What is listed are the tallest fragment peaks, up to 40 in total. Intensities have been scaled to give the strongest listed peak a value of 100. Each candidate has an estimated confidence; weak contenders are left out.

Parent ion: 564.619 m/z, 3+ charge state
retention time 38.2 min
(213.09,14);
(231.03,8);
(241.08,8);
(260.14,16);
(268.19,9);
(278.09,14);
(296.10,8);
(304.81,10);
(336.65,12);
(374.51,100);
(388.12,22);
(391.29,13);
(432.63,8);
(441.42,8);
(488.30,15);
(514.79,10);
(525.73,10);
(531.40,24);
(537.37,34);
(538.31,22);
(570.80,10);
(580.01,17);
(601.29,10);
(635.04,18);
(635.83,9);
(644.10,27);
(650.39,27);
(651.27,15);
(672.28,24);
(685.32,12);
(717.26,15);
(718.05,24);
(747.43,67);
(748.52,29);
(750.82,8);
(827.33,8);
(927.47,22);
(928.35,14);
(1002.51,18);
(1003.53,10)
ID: EEM[+15.9949]QRPGTPLYNIK
How sure: 99%
Modified residues: oxidation on M3 | Chemical formula: C73H118N20O24S | Monoisotopic mass: 1690.8349 Da | Bonds covered: 7 of 13 | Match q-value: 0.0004 | Residues the ladder does not order: E1-M3, P6-T8, Y11-N12, I13-K14
Fragment annotation: 260.14 y2+ | 537.37 y4+ | 650.39 y5+ | 747.43 y6+ | 1002.51 y9+ | 580.01 y10++ | 644.10 y11++ | 635.04 y11-H2O++ | 241.08 b2-H2O+ | 388.12 b3-H2O+ | 672.28 b5-H2O+ | 827.33 b7-NH3+ | 231.03 a2+ | 374.51 y6++ or y3+ | 717.26 y12++ or b12++ | 651.27 y5+ iso1 | 748.52 y6+ iso1 | 1003.53 y9+ iso1

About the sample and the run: The analysed material came from Arabidopsis thaliana. Recorded for this sample: genotype: DCS6 overexpression (YFP tag); treatment: immunoprecipitation bait DCS6 (YFP tag). Proteolysis: trypsin. The mass spectrometer used was Orbitrap Fusion, with HCD as the fragmentation method. Expect fragment mass errors of up to 0.5 m/z.